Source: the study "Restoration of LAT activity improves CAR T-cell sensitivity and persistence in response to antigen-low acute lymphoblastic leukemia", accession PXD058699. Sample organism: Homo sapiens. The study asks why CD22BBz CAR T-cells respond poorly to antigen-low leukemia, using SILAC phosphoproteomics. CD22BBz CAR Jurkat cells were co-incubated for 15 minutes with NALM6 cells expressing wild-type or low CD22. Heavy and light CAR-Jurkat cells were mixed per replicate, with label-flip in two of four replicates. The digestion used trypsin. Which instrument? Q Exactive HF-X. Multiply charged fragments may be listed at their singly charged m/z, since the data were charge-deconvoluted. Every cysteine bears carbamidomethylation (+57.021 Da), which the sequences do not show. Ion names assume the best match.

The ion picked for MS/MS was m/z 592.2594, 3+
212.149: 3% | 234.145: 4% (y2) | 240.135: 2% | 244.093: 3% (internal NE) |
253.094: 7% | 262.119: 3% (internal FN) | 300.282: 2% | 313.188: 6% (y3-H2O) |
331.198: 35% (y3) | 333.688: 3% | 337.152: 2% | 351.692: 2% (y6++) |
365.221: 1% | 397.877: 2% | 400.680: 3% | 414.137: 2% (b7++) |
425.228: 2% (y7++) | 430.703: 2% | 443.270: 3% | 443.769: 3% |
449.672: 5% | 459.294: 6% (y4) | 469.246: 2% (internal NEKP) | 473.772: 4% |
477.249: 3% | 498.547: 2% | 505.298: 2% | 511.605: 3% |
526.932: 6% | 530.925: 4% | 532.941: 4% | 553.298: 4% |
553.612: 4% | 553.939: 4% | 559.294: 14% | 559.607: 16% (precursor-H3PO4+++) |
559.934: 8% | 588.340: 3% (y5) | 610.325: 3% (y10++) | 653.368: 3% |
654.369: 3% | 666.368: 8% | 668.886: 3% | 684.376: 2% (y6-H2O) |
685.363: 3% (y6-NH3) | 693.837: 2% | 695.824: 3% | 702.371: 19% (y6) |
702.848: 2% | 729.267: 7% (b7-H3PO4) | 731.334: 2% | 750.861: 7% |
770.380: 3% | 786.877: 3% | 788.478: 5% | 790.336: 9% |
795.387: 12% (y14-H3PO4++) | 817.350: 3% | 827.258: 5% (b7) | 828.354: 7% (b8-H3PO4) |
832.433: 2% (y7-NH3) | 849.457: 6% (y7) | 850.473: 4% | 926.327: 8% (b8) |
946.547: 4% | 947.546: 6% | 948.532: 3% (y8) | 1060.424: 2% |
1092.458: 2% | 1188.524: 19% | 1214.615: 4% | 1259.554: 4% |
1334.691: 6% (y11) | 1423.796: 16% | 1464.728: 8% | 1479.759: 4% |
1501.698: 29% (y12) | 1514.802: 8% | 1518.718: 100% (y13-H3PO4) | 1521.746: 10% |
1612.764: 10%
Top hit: SADS(ph)DRDVFNEKPSK
Reliability: 75%
Other contenders: S(ph)ADSDRDVFNEKPSK, probability 20%
The site of the modification is ambiguous.
Measured neutral mass: 1773.756 Da